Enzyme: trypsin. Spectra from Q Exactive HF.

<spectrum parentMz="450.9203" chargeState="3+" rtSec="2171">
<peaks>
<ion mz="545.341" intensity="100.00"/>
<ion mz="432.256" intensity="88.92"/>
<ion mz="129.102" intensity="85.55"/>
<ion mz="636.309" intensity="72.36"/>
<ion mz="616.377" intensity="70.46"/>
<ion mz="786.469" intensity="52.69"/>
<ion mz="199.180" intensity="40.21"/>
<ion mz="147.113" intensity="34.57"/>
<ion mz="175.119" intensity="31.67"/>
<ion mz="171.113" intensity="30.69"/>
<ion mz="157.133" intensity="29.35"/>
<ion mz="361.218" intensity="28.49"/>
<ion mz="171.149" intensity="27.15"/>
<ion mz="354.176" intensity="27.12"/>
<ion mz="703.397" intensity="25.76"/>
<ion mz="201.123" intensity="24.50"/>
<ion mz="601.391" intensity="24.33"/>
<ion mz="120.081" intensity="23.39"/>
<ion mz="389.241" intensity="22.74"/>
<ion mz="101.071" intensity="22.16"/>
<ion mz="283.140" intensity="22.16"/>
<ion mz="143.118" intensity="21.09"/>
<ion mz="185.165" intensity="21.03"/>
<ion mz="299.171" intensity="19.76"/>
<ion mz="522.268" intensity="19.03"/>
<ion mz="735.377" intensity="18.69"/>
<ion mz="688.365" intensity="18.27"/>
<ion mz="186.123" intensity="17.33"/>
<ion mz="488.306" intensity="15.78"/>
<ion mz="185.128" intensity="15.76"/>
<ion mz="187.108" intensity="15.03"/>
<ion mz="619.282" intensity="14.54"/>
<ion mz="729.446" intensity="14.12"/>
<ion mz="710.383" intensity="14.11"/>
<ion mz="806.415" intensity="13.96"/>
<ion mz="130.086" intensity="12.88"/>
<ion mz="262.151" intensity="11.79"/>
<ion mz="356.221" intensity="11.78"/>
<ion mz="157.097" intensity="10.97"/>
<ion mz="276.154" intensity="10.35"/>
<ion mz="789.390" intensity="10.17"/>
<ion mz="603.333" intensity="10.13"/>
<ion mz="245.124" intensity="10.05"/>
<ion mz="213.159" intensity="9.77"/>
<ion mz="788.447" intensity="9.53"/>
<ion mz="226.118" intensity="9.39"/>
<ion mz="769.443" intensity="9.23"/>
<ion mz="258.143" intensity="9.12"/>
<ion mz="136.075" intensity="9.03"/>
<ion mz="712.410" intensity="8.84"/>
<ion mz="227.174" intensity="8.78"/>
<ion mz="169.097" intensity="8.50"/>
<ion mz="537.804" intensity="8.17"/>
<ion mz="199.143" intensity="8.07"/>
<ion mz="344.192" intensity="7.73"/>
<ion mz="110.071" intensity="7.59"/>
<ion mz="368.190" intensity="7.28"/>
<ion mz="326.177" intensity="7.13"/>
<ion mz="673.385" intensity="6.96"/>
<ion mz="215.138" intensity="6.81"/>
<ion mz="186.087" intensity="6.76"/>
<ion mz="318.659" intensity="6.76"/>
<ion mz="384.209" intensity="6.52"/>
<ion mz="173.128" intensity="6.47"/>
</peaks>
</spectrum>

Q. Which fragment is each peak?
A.
* 143.118 = VA-CO internal
* 157.133 = AI-CO internal
* 169.097 = b2+
* 171.113 = VA internal
* 175.119 = y1+
* 185.128 = AI internal
* 186.087 = AN internal
* 187.108 = VS internal
* 226.118 = b3+
* 245.124 = y2-NH3+
* 258.143 = AVS internal
* 262.151 = y2+
* 283.140 = b4+
* 344.192 = y3-NH3+
* 354.176 = b5+
* 361.218 = y3+
* 432.256 = y4+
* 522.268 = b7+
* 545.341 = y5+
* 616.377 = y6+
* 619.282 = b8-NH3+
* 636.309 = b8+
* 735.377 = b9+
* 789.390 = b10-NH3+
* 806.415 = b10+

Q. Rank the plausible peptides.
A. APGGAPANVAIAVSR
How sure: 0.98

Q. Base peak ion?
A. The m/z 545.341 peak is y5+, meaning the last 5 residues (IAVSR), charge 1+.